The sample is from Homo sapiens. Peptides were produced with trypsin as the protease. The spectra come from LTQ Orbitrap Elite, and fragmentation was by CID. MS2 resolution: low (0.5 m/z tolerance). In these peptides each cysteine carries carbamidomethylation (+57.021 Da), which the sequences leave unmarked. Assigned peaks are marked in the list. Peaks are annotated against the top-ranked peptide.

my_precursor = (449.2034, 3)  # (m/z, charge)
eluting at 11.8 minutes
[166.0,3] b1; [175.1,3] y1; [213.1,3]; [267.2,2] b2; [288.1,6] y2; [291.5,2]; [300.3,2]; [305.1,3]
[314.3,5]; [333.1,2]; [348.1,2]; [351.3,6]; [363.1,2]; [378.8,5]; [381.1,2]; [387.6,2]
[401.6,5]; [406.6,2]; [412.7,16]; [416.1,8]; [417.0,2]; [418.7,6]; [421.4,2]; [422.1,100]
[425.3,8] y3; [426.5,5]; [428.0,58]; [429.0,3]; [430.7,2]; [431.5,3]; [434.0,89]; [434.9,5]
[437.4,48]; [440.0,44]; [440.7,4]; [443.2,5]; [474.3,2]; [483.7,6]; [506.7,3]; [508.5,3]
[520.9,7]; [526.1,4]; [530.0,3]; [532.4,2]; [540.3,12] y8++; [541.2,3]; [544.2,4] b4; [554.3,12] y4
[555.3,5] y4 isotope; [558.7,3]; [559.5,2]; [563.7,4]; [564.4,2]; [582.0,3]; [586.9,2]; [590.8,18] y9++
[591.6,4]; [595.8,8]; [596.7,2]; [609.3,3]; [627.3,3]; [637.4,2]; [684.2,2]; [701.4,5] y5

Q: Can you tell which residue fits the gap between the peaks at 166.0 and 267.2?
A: With a residue mass of 101.0, threonine (T) matches the gap of 101.2.

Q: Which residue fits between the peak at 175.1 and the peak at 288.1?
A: Gap of 113.0 observed, consistent with residue mass 113.1 for leucine or isoleucine (L/I).

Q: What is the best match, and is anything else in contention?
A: [Formyl]-HTNYTM[Oxidation]EHIR (good)

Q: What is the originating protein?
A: Alpha-actinin-1 (ACTN1, P12814), residues 705 to 714; it is shared, with other genes numbering 2.

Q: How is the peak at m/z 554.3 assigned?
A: The peak at m/z 554.3 is y4: the last 4 residues (EHIR), charge 1+.